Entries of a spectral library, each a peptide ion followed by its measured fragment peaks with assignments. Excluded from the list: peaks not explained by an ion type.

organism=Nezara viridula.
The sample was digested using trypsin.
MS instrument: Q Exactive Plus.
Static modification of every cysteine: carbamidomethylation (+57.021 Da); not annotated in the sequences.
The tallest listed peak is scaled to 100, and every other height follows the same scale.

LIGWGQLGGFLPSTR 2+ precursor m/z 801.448
<pre>
ion at 159.091, 22 <immonium W>
ion at 175.119, 7 <y1+>
ion at 186.087, 6 <GQ internal>
ion at 199.180, 39 <a2+>
ion at 216.113, 11 <GW-CO internal>
ion at 227.175, 17 <b2+>
ion at 244.108, 22 <GW internal>
ion at 284.197, 13 <b3+>
ion at 372.165, 7 <WGQ internal>
ion at 429.187, 5 <GWGQ internal>
ion at 442.279, 15 <a4+>
ion at 470.275, 5 <b4+>
ion at 638.325, 6 <b6-NH3+>
ion at 655.357, 7 <b6+>
ion at 720.402, 10 <y6+>
ion at 777.423, 25 <y7+>
ion at 834.445, 100 <y8+>
ion at 947.528, 44 <y9+>
ion at 1075.585, 13 <y10+>
ion at 1115.586, 5 <y11-NH3+>
ion at 1132.607, 56 <y11+>
ion at 1318.688, 3 <y12+>
ion at 1375.711, 30 <y13+>
</pre>
Match confidence: 90%

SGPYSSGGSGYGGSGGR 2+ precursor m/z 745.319
<pre>
ion at 136.075, 5 <immonium Y>
ion at 224.101, 3 <b3-H2O+>
ion at 233.128, 40 <PY-CO internal>
ion at 242.113, 30 <b3+>
ion at 261.123, 14 <PY internal>
ion at 330.144, 5 <PYS-H2O internal>
ion at 348.156, 6 <PYS internal>
ion at 377.182, 25 <a4+>
ion at 387.166, 4 <b4-H2O+>
ion at 405.176, 10 <b4+>
ion at 433.214, 3 <y5+>
ion at 464.215, 3 <a5+>
ion at 474.198, 4 <b5-H2O+>
ion at 490.234, 19 <y6+>
ion at 492.207, 6 <b5+>
ion at 653.299, 11 <y7+>
ion at 664.288, 14 <y15-H2O++>
ion at 673.292, 60 <y15++>
ion at 701.798, 10 <y16++>
ion at 710.321, 19 <y8+>
ion at 736.315, 6 <parent-H2O++>
ion at 797.345, 13 <y9+>
ion at 854.372, 26 <y10+>
ion at 911.394, 77 <y11+>
ion at 998.428, 78 <y12+>
ion at 1067.449, 11 <y13-H2O+>
ion at 1085.460, 100 <y13+>
ion at 1248.523, 24 <y14+>
</pre>
Match confidence: 99%

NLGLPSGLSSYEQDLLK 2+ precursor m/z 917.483
<pre>
ion at 147.112, 2 <y1+>
ion at 157.097, 2 <PS-CO internal>
ion at 185.092, 2 <PS internal>
ion at 200.139, 16 <a2+>
ion at 211.107, 5 <b2-NH3+>
ion at 228.134, 69 <b2+>
ion at 242.113, 2 <PSG internal>
ion at 268.128, 3 <b3-NH3+>
ion at 285.155, 81 <b3+>
ion at 355.198, 3 <GLPS internal>
ion at 370.244, 8 <a4+>
ion at 373.281, 2 <y3+>
ion at 381.212, 2 <b4-NH3+>
ion at 398.239, 12 <b4+>
ion at 442.228, 2 <PSGLS internal>
ion at 488.307, 2 <y4+>
ion at 616.365, 4 <y5+>
ion at 709.860, 2 <y13-H2O++>
ion at 718.865, 31 <y13++>
ion at 745.408, 4 <y6+>
ion at 775.401, 4 <y14++>
ion at 908.475, 4 <y7+>
ion at 995.503, 6 <y8+>
ion at 1082.537, 17 <y9+>
ion at 1195.622, 3 <y10+>
ion at 1252.641, 8 <y11+>
ion at 1339.672, 6 <y12+>
ion at 1418.716, 5 <y13-H2O+>
ion at 1436.726, 100 <y13+>
ion at 1606.823, 6 <y15+>
</pre>
Match confidence: 99%

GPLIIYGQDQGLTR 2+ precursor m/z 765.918
<pre>
ion at 127.087, 13 <a2+>
ion at 155.081, 34 <b2+>
ion at 175.119, 4 <y1+>
ion at 183.149, 6 <PL-CO internal>
ion at 199.180, 7 <LI-CO internal>
ion at 211.144, 6 <PL internal>
ion at 227.175, 4 <LI internal>
ion at 240.171, 12 <a3+>
ion at 268.165, 67 <b3+>
ion at 276.166, 5 <y2+>
ion at 324.227, 4 <PLI internal>
ion at 353.254, 43 <a4+>
ion at 381.249, 37 <b4+>
ion at 446.271, 5 <y4+>
ion at 466.339, 20 <a5+>
ion at 494.333, 14 <b5+>
ion at 519.252, 3 <y9++>
ion at 574.330, 19 <y5+>
ion at 629.398, 4 <a6+>
ion at 657.395, 5 <b6+>
ion at 689.356, 9 <y6+>
ion at 817.414, 8 <y7+>
ion at 874.437, 64 <y8+>
ion at 1020.477, 4 <y9-NH3+>
ion at 1037.500, 100 <y9+>
ion at 1150.583, 84 <y10+>
ion at 1263.669, 21 <y11+>
ion at 1376.762, 6 <y12+>
</pre>
Match confidence: 99%